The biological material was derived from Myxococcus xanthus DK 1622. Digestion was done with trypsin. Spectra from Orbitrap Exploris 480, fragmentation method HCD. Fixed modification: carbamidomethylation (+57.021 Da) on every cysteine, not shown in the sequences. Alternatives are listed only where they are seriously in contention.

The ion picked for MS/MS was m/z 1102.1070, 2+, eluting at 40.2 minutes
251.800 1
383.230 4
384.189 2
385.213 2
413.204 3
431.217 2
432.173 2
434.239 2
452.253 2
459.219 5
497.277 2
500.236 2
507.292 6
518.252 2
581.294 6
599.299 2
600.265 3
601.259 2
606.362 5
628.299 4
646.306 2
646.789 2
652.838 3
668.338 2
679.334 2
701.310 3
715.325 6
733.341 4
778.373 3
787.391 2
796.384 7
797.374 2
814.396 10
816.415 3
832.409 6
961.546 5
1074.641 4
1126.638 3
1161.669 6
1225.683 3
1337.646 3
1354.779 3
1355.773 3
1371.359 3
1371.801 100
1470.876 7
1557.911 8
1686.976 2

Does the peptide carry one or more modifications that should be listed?
No reportable modification.

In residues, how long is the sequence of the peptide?
Residue count: 20.

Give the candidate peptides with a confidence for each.
LTSESQSVPLSLNQLVNFVK
Conf.: 0.99

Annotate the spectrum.
413.204 [b4-H2O], 431.217 [b4], 432.173 [internal-SESQ], 500.236 [b5-H2O], 507.292 [y4], 518.252 [b5], 606.362 [y5], 628.299 [b6-H2O], 646.306 [b6], 715.325 [b7-H2O], 733.341 [b7], 814.396 [b8-H2O], 832.409 [b8], 961.546 [y8], 1074.641 [y9], 1161.669 [y10], 1354.779 [y12-NH3], 1355.773 [y12-NH3 isotope], 1371.801 [y12], 1470.876 [y13], 1557.911 [y14]

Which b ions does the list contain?
b4, b5, b6, b7 and b8.

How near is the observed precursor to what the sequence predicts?
The theoretical value, m/z 1102.1021, yields a relative error of +4.5 ppm.

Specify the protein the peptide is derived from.
Late embryogenesis abundant-like protein (MXAN_6829, Q1CXC7), residues 237 to 256.

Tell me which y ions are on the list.
y4, y5, y8, y9, y10, y12, y13 and y14.